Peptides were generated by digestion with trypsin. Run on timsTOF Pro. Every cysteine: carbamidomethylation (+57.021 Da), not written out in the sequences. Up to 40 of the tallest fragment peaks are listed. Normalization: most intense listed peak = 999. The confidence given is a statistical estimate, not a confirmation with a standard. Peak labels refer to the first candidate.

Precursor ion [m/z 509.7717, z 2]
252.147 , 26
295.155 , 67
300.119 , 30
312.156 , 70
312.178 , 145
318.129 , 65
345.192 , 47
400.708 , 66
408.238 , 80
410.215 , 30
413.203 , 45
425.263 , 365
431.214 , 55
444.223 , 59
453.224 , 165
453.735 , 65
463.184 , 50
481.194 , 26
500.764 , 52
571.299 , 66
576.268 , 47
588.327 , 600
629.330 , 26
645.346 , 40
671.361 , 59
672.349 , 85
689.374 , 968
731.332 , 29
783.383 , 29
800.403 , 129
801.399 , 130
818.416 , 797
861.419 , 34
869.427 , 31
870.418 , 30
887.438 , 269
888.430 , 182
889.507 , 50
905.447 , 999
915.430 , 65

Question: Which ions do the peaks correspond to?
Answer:
- 312.178: y2
- 425.263: y3
- 588.327: y4
- 689.374: y5
- 345.192: y5 2+
- 818.416: y6
- 905.447: y7
- 453.224: y7 2+
- 431.214: b4
- 295.155: y2-NH3
- 408.238: y3-NH3
- 571.299: y4-NH3
- 671.361: y5-H2O
- 672.349: y5-NH3
- 800.403: y6-H2O
- 400.708: y6-H2O 2+
- 887.438: y7-H2O
- 888.430: y7-NH3
- 444.223: y7-H2O 2+
- 312.156: b3-H2O
- 413.203: b4-H2O
- 576.268: b5-H2O
- 500.764: precursor-H2O 2+
- 300.119: internal-SET-H2O
- 318.129: internal-SET
- 481.194: internal-SETY
- 801.399: y6-H2O isotope

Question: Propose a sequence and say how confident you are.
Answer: LSETYLHR
Match confidence: secure

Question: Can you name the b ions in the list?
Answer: b4.

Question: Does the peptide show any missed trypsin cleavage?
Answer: Missed sites: 0.

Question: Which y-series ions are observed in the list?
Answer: y2, y3, y4, y5, y6 and y7.

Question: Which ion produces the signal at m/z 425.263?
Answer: m/z: 425.263 | Ion: y3 | Description: the last 3 residues (LHR), charge 1+